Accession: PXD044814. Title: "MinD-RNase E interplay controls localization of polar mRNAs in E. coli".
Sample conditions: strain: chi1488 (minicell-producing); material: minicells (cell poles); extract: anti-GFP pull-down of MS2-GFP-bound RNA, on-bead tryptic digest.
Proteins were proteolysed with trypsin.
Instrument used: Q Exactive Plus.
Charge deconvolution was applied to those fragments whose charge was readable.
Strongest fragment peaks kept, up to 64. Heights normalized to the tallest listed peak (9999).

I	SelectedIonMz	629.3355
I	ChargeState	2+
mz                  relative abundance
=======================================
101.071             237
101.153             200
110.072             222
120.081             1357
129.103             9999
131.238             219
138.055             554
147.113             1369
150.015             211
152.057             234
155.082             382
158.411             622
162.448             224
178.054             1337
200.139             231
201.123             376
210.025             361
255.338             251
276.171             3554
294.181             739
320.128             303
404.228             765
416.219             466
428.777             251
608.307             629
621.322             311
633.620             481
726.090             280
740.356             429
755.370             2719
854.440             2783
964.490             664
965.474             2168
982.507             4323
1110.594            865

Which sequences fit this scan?
FKQVFGQEFK 0.99

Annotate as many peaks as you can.
Q immonium 101.071 | F immonium 120.081 | y1-H2O 129.103 | y1 147.113 | b2 276.171 | y2 294.181 | b3 404.228 | y5 608.307 | y6 755.370 | y7 854.440 | b8 964.490 | y8-NH3 965.474 | y8 982.507 | y9 1110.594

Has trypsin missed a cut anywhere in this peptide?
1: after K2.

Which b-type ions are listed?
b2, b3 and b8.

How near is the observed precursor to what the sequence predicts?
Computed m/z 629.3350, giving +0.9 ppm error.